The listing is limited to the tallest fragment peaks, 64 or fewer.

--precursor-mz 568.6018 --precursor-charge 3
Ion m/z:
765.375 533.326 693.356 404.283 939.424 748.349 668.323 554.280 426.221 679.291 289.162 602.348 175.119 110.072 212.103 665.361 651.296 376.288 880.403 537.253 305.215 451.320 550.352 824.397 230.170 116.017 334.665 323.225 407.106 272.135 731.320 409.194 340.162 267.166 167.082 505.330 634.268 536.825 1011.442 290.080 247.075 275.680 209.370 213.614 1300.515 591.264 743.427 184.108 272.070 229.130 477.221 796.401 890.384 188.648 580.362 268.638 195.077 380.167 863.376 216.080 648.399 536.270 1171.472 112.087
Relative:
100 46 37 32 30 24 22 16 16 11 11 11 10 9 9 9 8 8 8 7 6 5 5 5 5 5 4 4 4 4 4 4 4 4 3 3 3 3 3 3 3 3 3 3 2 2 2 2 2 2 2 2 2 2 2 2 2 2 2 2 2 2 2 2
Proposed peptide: (tmtpro)-VEC(cam)MDPNQHNR
P(correct): 0.99
Intensity explained: 84%; Cleavages seen: 10 of 10; Protein match: Nidogen-1 (NID1, A0A9F2R418); Protein positions: 1133-1143; Organism: Python bivittatus; Measured neutral mass: 1702.784 Da
Explained peaks: 110.072 [H immonium] | 112.087 [R-NH3 immonium] | 175.119 [y1] | 184.108 [internal-PN-CO] | 212.103 [internal-PN] | 213.614 [y3^2] | 247.075 [internal-MD] | 272.070 [internal-EC(cam)-H2O] | 272.135 [y2-NH3] | 289.162 [y2] | 290.080 [internal-EC(cam)] | 305.215 [whole tag] | 334.665 [y5^2] | 340.162 [internal-PNQ] | 376.288 [a1] | 380.167 [internal-NQH] | 404.283 [b1] | 407.106 [internal-C(cam)MD] | 409.194 [y3-NH3] | 426.221 [y3] | 477.221 [internal-PNQH] | 505.330 [a2] | 533.326 [b2] | 536.270 [y4-H2O] | 537.253 [y4-NH3] | 554.280 [y4] | 591.264 [internal-PNQHN] | 651.296 [y5-NH3] | 665.361 [a3] | 668.323 [y5] | 693.356 [b3] | 748.349 [y6-NH3] | 765.375 [y6] | 796.401 [a4] | 824.397 [b4] | 863.376 [y7-NH3] | 880.403 [y7] | 939.424 [b5] | 1011.442 [y8] | 1171.472 [y9] | 1300.515 [y10]

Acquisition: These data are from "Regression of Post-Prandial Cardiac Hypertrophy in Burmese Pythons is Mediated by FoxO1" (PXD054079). Material from Python bivittatus was analysed. Recorded for this sample: material: heart ventricle tissue; mixed: pooled feeding timepoints (TMT multiplex). Enzyme used for proteolysis: trypsin. Source instrument: Q Exactive HF-X. Note that fragments of known charge are reported as if singly charged.